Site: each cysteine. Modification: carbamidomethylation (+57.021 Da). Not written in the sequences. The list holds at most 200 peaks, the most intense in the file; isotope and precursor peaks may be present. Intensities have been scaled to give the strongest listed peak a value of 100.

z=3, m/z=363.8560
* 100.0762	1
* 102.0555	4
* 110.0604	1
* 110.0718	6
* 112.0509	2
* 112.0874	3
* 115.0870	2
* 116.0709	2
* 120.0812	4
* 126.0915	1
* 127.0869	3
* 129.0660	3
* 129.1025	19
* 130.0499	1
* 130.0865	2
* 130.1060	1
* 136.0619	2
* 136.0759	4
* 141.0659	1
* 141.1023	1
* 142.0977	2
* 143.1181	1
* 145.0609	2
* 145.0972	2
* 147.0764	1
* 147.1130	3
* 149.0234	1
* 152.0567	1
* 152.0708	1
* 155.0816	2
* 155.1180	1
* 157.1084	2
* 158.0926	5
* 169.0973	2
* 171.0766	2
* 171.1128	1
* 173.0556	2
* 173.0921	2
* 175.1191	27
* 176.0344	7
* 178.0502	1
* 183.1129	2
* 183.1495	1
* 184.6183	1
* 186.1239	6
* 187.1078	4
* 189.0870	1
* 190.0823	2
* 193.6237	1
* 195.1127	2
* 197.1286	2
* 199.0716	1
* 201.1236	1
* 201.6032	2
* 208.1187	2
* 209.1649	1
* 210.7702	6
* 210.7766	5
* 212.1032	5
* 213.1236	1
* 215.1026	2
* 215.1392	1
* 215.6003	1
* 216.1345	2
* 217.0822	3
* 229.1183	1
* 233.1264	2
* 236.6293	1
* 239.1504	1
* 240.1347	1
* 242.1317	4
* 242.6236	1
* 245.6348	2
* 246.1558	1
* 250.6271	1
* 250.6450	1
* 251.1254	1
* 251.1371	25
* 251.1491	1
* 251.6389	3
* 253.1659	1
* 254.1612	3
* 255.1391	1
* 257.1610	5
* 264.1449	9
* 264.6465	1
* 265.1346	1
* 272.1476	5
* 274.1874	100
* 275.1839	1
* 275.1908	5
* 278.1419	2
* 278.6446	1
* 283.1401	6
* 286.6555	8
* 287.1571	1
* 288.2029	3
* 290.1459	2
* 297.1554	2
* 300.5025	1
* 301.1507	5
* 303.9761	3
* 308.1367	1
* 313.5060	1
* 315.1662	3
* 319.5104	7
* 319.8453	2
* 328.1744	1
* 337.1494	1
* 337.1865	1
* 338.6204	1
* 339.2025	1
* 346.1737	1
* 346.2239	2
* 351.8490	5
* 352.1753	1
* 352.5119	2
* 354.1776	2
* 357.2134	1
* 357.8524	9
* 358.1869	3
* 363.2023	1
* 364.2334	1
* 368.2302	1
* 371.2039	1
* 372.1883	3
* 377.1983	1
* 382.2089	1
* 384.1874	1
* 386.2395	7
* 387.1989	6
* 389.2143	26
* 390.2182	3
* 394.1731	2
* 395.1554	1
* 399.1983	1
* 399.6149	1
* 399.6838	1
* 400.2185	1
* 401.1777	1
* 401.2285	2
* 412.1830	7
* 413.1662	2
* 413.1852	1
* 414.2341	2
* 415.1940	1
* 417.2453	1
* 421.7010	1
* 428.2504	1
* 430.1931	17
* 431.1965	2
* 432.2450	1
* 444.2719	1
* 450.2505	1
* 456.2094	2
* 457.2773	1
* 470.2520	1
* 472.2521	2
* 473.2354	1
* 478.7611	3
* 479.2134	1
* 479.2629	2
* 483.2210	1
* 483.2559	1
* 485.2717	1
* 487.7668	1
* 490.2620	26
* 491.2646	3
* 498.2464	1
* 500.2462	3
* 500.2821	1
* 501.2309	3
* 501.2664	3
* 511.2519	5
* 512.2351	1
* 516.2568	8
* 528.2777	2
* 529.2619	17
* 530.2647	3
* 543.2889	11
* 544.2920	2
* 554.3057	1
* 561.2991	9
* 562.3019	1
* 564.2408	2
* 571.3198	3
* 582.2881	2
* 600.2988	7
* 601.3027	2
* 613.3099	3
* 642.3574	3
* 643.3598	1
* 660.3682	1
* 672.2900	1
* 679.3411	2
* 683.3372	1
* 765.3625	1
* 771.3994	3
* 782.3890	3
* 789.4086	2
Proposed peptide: N[+0.9840]GKEVATDVR, probability 0.99
Modifications: deamidation on N1
Formula: C44H76N14O18
Calculated monoisotopic mass: 1088.5462 Da
Mass error: -0.0 ppm
Protein: Cold shock domain-containing protein E1 (Csde1, Q91W50)
Protein positions: 237-246
Neutral mass: 1088.546 Da
Residues whose order the peaks leave open: none
Labelled peaks: 102.0555 imm(E); 112.0874 imm(R-NH3); 143.1181 internal-VA-CO; 145.0609 a2; 145.0972 internal-AT-CO; 155.0816 internal-AT-H2O; 157.1084 y1-H2O; 158.0926 y1-NH3; 171.1128 internal-VA; 173.0556 b2; 173.0921 internal-AT; 175.1191 y1; 186.1239 internal-GK; 187.1078 internal-DV-CO; 189.0870 internal-TD-CO; 195.1127 y3++; 199.0716 internal-TD-H2O; 201.1236 internal-EV-CO; 215.1026 internal-DV; 215.6003 b4++; 217.0822 internal-TD; 229.1183 internal-EV; 236.6293 y4-H2O++; 245.6348 y4++; 257.1610 y2-NH3; 265.1346 b5++; 272.1476 y5-H2O++; 274.1874 y2; 275.1908 y2 M+1; 283.1401 b3-H2O; 297.1554 internal-GKE-H2O; 301.1507 b3; 315.1662 internal-GKE; 339.2025 internal-KEV-H2O; 357.2134 internal-KEV; 357.8524 prec-H2O+++; 358.1869 prec-H2O+++ M+1; 371.2039 y3-H2O; 372.1883 y3-NH3; 389.2143 y3; 390.2182 y3 M+1; 399.6838 b8-H2O++; 412.1830 b4-H2O; 413.1662 b4-NH3; 413.1852 b4-H2O M+1; 414.2341 internal-GKEV; 428.2504 internal-KEVA; 430.1931 b4; 431.1965 b4 M+1; 450.2505 y8-H2O++; 472.2521 y4-H2O; 473.2354 y4-NH3; 478.7611 y9-H2O++; 479.2629 y9-H2O++ M+1; 487.7668 y9++; 490.2620 y4; 491.2646 y4 M+1; 501.2664 a5; 511.2519 b5-H2O; 512.2351 b5-NH3; 529.2619 b5; 530.2647 b5 M+1; 543.2889 y5-H2O; 544.2920 y5-H2O M+1; 561.2991 y5; 562.3019 y5 M+1; 582.2881 b6-H2O; 600.2988 b6; 601.3027 b6 M+1; 642.3574 y6-H2O; 643.3598 y6-H2O M+1; 660.3682 y6; 683.3372 b7-H2O; 771.3994 y7-H2O; 789.4086 y7

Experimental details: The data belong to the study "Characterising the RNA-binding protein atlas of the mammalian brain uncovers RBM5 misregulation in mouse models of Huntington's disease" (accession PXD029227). Species of origin: Mus musculus. Conditions of this sample: material: brain hemisphere dissociated cells; genotype: wild type (R6/2 littermate); treatment: UV cross-linked (254 nm); extract: oligo(dT) pull-down of RNA-bound peptides; method: Q Exactive HF, C18 nanoLC, DDA. Proteins were proteolysed with trypsin. Fragmentation | HCD.